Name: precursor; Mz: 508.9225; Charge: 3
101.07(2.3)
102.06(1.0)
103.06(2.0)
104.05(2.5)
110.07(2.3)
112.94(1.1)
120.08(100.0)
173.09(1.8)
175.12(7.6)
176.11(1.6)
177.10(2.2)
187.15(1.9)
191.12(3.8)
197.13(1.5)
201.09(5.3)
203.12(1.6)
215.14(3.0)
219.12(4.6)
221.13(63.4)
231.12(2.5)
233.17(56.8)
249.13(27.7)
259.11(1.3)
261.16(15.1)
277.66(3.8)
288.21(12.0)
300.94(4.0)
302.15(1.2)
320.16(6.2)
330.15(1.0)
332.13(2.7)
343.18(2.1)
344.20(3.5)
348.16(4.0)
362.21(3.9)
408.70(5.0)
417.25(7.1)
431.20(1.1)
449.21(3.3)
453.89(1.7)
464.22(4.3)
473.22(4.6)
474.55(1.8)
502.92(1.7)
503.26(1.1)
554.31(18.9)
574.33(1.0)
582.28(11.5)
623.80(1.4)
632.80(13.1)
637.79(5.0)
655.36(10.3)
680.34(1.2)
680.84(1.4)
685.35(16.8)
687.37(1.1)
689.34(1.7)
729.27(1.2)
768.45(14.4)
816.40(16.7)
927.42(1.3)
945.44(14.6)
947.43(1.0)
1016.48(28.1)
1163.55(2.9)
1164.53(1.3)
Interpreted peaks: 175.12 -> y1, 288.21 -> y2, 417.25 -> y3, 554.31 -> y4, 277.66 -> y4^2+, 685.35 -> y5, 343.18 -> y5^2+, 816.40 -> y6, 408.70 -> y6^2+, 945.44 -> y7, 473.22 -> y7^2+, 1016.48 -> y8, 1163.55 -> y9, 582.28 -> y9^2+, 632.80 -> y10^2+, 689.34 -> y11^2+, 261.16 -> b2, 362.21 -> b3, 927.42 -> y7-H2O, 464.22 -> y7-H2O^2+, 623.80 -> y10-H2O^2+, 680.34 -> y11-H2O^2+, 680.84 -> y11-NH3^2+, 344.20 -> b3-H2O, 233.17 -> a2, 502.92 -> p-H2O^3+, 173.09 -> AE-CO internal, 187.15 -> LT-CO internal, 191.12 -> FA-CO internal, 197.13 -> LT-H2O internal, 201.09 -> AE internal, 215.14 -> LT internal, 219.12 -> FA internal, 221.13 -> TF-CO internal, 231.12 -> TF-H2O internal, 249.13 -> TF internal, 302.15 -> TFA-H2O internal, 320.16 -> TFA internal, 330.15 -> FAE-H2O internal, 332.13 -> AEM internal, 348.16 -> FAE internal, 449.21 -> TFAE internal, 102.06 -> imm E, 104.05 -> imm M, 110.07 -> imm H, 120.08 -> imm F
Top candidate: FLTFAEMMHELR
Estimated confidence: 99%
Modified residues: none | Elemental formula: C69H105N17O18S2 | Calculated mass: 1523.7265 Da | Error: +12.6 ppm | Share of listed intensity explained: 90% | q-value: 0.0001 | Neutral mass: 1523.746 Da | Residues whose order the peaks leave open: none

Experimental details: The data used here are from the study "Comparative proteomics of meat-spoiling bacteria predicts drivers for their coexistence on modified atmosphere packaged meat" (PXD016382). Conditions of this sample: material: bacterial cells; medium: meat simulation medium; time: exponential growth phase. The proteins were cleaved with trypsin. Run on Q Exactive HF-X, fragmented with HCD.